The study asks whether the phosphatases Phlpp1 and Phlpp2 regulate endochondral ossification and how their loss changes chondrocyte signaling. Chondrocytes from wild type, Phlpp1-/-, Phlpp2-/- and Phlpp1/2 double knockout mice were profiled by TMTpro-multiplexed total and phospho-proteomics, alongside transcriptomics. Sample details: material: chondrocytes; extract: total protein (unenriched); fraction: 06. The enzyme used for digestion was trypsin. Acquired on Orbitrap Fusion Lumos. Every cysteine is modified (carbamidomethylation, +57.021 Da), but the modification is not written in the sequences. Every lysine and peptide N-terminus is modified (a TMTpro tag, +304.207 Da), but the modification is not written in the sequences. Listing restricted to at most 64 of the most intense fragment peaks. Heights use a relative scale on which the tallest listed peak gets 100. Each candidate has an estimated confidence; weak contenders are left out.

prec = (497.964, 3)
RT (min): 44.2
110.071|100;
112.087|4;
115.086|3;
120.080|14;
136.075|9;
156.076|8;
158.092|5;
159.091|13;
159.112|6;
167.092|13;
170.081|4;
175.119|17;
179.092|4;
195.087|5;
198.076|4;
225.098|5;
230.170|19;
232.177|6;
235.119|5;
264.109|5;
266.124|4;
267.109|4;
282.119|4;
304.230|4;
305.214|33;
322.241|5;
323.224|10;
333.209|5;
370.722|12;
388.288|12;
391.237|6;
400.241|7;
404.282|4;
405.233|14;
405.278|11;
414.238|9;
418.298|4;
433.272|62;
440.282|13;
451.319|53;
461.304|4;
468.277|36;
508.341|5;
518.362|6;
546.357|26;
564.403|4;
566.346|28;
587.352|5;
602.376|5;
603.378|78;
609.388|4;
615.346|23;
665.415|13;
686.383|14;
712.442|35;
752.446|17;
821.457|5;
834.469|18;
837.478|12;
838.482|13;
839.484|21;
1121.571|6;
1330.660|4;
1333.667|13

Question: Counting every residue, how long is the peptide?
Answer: Its length is 8 residues.

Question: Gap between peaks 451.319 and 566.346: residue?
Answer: The gap comes to 115.027. The residue that fits is aspartate (D), residue mass 115.027.

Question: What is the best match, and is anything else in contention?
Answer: QLGHSVDK
Chance of being right: 99%
Could also be: none in contention

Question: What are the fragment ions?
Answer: 110.071 [imm. H], 603.378 [b3], 433.272 [b1], 451.319 [y1], 305.214 [cleaved tag], 566.346 [y2], 546.357 [b2], 752.446 [y4], 405.233 [b5-18^2+], 665.415 [y3], 167.092 [int GH-28], 370.722 [b4^2+], 405.278 [a1], 414.238 [b5^2+], 518.362 [a2], 195.087 [int GH], 225.098 [int HS], 333.209 [y3^2+], 264.109 [int GHS-18], 282.119 [int GHS]

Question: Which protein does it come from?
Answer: Elongator complex protein 3 (Elp3, Q9CZX0), residues 157 to 164.